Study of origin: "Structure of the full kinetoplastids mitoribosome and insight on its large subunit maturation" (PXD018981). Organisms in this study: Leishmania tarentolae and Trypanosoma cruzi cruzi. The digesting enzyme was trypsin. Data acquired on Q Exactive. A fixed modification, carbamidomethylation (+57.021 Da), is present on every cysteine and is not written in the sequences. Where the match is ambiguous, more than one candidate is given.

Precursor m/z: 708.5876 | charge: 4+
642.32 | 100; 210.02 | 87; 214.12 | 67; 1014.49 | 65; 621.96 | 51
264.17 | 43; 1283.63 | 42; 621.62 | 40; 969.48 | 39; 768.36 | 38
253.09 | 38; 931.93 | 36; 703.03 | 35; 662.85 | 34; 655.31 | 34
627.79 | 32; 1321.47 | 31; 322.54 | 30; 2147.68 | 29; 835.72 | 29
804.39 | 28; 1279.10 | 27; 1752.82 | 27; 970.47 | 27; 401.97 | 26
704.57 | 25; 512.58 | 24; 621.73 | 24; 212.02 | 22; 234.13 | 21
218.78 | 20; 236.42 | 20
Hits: {"NVIHDGSVFPTEHDPATPTTHEHHR": 0.90}
Calculated mass: 2830.3172 Da
Error: +1.5 ppm
Matched intensity: 53%
Bond coverage: 6 of 24
Stretches of unproven order: N1-V2, H4-F9, P10-E12, H13-D14, P15-T17, P18-R25
Peaks accounted for:
b2: 214.12
int. HD: 253.09
y13^3: 512.58
y16^3: 621.62
y16^3 M+1: 621.96
y11^2: 642.32
y23^4: 655.31
y13^2: 768.36
b8-H2O: 804.39
y22^3: 835.72
y16^2: 931.93
b9: 969.48
y8: 1014.49
y11: 1283.63